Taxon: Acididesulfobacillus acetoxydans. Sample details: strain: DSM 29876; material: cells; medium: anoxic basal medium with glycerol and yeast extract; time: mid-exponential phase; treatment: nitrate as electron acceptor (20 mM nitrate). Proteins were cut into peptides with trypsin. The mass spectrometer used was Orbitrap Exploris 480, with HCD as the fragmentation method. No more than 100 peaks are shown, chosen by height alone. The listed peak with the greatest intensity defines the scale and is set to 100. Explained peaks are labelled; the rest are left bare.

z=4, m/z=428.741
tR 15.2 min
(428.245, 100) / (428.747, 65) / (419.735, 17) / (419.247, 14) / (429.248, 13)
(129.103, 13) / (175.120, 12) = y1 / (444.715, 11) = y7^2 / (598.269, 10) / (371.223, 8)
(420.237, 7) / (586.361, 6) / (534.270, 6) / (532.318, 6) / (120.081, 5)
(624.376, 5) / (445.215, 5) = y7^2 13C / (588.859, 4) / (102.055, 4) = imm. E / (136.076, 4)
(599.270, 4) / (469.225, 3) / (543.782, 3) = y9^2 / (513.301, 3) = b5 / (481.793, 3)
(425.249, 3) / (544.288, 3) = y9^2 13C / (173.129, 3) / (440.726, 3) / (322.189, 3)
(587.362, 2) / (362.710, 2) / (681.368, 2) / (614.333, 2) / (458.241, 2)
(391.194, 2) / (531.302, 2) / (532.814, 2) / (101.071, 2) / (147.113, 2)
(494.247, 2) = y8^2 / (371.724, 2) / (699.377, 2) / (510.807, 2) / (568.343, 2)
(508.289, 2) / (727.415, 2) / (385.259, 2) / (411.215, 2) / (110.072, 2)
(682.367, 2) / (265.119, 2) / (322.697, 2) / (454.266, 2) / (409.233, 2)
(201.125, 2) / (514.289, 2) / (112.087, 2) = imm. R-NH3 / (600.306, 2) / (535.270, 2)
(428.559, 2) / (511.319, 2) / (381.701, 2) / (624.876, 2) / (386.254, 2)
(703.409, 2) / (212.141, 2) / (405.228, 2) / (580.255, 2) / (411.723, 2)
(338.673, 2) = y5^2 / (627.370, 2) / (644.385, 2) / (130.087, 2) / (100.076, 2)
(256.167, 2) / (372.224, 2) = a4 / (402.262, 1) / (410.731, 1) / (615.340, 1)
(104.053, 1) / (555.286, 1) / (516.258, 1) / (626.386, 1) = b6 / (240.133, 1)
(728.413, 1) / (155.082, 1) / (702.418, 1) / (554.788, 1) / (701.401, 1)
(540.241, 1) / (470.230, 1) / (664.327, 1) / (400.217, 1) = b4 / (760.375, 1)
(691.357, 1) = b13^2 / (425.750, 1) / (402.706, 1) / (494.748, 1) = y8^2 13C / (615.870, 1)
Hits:
#1 KAEAIIVVPDEESRR | 0.90
Monoisotopic mass: 1710.9264 Da
Explained intensity: 11%
Backbone bonds with an ion: 8 of 14
Protein match: Valine--tRNA ligase (valS, A0A8S0XA20)
Precursor neutral mass: 1710.935 Da
Order taken from the database: K1-A4, P9-D10, E11-S13